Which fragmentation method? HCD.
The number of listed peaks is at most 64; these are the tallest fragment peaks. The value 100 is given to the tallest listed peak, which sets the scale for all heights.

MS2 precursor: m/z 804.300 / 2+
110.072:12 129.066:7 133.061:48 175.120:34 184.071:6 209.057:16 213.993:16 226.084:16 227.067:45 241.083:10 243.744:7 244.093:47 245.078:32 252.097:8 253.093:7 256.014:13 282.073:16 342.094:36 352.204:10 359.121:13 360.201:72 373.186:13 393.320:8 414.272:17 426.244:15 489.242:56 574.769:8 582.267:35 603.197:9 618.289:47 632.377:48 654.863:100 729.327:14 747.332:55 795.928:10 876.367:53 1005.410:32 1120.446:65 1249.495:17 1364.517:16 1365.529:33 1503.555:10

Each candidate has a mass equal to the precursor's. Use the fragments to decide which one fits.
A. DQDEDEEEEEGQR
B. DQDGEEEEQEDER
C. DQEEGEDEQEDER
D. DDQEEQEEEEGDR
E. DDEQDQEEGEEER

Select A (DQDEDEEEEEGQR).

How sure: almost certain, 99%
Fragment ions: 175.120 -> y1, 226.084 -> b2-H2O, 227.067 -> b2-NH3, 244.093 -> b2, 245.078 -> int(DE), 342.094 -> b3-NH3, 359.121 -> b3, 360.201 -> y3, 489.242 -> y4, 603.197 -> b5, 618.289 -> y5, 729.327 -> y6-H2O, 747.332 -> y6, 876.367 -> y7, 1005.410 -> y8, 1120.446 -> y9, 1249.495 -> y10, 1364.517 -> y11